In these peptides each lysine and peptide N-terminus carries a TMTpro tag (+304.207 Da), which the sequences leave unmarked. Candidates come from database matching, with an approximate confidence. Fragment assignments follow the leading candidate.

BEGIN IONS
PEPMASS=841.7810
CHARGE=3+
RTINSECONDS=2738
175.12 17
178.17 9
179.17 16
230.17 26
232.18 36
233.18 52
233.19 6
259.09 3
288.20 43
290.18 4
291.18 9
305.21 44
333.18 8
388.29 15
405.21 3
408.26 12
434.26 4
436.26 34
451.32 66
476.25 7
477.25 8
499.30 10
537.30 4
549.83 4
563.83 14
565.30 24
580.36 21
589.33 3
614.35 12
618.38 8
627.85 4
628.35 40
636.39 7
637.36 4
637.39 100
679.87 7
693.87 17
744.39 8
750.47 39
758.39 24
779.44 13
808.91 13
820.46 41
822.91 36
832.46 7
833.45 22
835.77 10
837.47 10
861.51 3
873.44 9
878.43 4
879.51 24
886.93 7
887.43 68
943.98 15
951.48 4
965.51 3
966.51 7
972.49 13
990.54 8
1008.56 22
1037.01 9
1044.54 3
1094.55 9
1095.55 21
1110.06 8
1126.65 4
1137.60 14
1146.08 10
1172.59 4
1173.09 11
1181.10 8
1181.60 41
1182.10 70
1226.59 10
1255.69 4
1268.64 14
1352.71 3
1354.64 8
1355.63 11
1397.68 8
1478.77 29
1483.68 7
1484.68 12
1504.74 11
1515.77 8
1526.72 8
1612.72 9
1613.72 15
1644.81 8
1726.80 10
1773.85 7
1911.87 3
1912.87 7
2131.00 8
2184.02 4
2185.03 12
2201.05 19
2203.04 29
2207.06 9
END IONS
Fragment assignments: 451.32: y1 | 580.36: y2 | 637.39: y3 | 750.47: y4 | 879.51: y5 | 1008.56: y6 | 1137.60: y7 | 1268.64: y8 | 1397.68: y9 | 1526.72: y10 | 1044.54: y12 2+ | 436.26: b1 | 565.30: b2 | 499.30: b3 2+ | 1126.65: b4 | 563.83: b4 2+ | 1255.69: b5 | 628.35: b5 2+ | 693.87: b6 2+ | 1515.77: b7 | 758.39: b7 2+ | 1644.81: b8 | 822.91: b8 2+ | 1773.85: b9 | 887.43: b9 2+ | 943.98: b10 2+ | 972.49: b11 2+ | 1037.01: b12 2+ | 861.51: y5-H2O | 990.54: y6-H2O | 878.43: b9-H2O 2+ | 408.26: a1 | 537.30: a2 | 835.77: parent-H2O 3+ | 259.09: int(EE) | 305.21: whole tag
Best match: MEKEEMEEELGEK [confident]
Mods: only the fixed ones; Formula: C89[13C]21H182N18[15N]6O37S2; Error: +5.8 ppm; Intensity explained: 46%; Bond coverage: 12 of 12; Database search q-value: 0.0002; Species: Mus musculus; Precursor neutral mass: 2522.321 Da

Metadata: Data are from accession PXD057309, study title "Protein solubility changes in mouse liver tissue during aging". Sample from Mus musculus. The sample: run type: fraction series; material: liver; fraction: 22. The digestion used trypsin. The instrument in this experiment was Orbitrap Exploris 480; ions were fragmented by HCD.